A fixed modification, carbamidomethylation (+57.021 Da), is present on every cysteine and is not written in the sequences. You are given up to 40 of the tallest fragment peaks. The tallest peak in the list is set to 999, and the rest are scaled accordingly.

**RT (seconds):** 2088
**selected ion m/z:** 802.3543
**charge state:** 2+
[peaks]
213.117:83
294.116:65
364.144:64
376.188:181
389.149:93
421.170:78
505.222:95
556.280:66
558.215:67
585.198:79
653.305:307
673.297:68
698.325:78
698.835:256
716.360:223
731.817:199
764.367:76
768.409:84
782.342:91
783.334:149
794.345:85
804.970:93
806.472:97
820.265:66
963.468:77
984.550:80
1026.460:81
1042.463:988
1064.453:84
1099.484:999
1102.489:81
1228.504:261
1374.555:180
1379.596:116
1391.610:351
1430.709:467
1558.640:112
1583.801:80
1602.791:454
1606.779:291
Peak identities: 653.31 y6+ | 782.34 y7+ | 1042.46 y9+ | 1099.48 y10+ | 1391.61 y12+ | 731.82 y13++ | 376.19 b3+ | 505.22 b4+ | 1374.56 y12-NH3+ | 421.17 internal-AYEG
Putative peptide: [Acetyl]-VAYEGPYEGNGMFK - secure
Theoretical neutral mass: 1602.7024 Da; Precursor mass error: -5.2 ppm; Explained intensity: 47%; Bond coverage: 7 of 13; From protein: NAD(P)-binding protein (PDIGIT_LOCUS2719, A0A9W4XR56); Location: 2-15; Protein's organism: Periconia digitata; Measured neutral mass: 1602.694 Da

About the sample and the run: Sample: Periconia digitata. Recorded for this sample: strain: Y3 (CNCM I-4278); material: mycelium. Cleaved with trypsin. Data were collected on timsTOF Pro.